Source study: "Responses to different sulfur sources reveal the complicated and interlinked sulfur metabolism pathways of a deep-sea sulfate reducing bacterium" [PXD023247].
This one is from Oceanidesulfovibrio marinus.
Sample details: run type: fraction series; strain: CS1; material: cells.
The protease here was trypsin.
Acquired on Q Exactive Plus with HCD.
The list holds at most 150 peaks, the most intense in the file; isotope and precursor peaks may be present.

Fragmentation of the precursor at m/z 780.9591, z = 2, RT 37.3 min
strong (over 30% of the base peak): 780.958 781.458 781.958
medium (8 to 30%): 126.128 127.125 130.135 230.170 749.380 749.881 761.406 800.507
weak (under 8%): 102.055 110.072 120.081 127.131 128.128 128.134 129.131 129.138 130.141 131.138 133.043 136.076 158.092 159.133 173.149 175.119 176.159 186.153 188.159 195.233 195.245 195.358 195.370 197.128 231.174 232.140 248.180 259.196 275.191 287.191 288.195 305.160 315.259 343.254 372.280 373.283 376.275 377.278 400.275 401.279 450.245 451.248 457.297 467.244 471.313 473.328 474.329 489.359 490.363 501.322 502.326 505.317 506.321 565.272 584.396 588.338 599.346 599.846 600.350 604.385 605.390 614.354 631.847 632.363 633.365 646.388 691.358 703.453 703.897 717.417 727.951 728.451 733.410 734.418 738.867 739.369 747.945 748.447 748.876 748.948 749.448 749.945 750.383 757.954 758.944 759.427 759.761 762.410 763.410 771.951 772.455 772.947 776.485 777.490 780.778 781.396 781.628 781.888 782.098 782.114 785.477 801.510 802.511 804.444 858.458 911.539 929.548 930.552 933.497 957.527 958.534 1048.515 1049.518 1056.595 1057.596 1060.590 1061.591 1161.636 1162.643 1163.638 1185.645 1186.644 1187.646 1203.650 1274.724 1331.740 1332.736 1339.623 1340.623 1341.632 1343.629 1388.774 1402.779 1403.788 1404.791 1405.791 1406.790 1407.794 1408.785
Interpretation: (+229.16)-GITMEPVVEK(+229.16)
Certainty: 0.99
Also possible: none close
Molecular formula: C64[13C]8H123N13[15N]2O20S; Calculated monoisotopic mass: 1559.8999 Da; Error: +2.4 ppm; Bond coverage: 9 of 9; Source protein: Uncharacterized protein (DQK91_05520, A0A6P1ZLS7); Location: 20-29; Protein's organism: Oceanidesulfovibrio marinus; Observed mass: 1559.904 Da
Assignments: 102.055 (immonium E), 126.128 (tag reporter), 127.125 (tag reporter), 127.131 (tag reporter), 128.128 (tag reporter), 128.134 (tag reporter), 129.131 (tag reporter), 129.138 (tag reporter), 130.135 (tag reporter), 130.141 (tag reporter), 131.138 (tag reporter), 197.128 (int PV), 230.170 (cleaved tag), 231.174 (cleaved tag 13C), 259.196 (a1), 287.191 (b1), 288.195 (b1 13C), 372.280 (a2), 373.283 (a2 13C), 376.275 (y1), 377.278 (y1 13C), 400.275 (b2), 401.279 (b2 13C), 473.328 (a3), 474.329 (a3 13C), 501.322 (b3), 502.326 (b3 13C), 505.317 (y2), 506.321 (y2 13C), 604.385 (y3), 605.390 (y3 13C), 614.354 (b4-H2O), 632.363 (b4), 633.365 (b4 13C), 703.453 (y4), 733.410 (a5), 734.418 (a5 13C), 761.406 (b5), 762.410 (b5 13C), 763.410 (b5 13C2), 771.951 (precursor-H2O++), 772.455 (precursor-H2O++ 13C), 780.958 (precursor++), 781.458 (precursor++ 13C), 781.958 (precursor++ 13C2), 800.507 (y5), 801.510 (y5 13C), 802.511 (y5 13C2), 858.458 (b6), 911.539 (y6-H2O), 929.548 (y6), 930.552 (y6 13C), 957.527 (b7), 958.534 (b7 13C), 1056.595 (b8), 1057.596 (b8 13C), 1060.590 (y7), 1061.591 (y7 13C), 1161.636 (y8), 1162.643 (y8 13C), 1163.638 (y8 13C2), 1185.645 (b9), 1186.644 (b9 13C), 1187.646 (b9 13C2), 1274.724 (y9)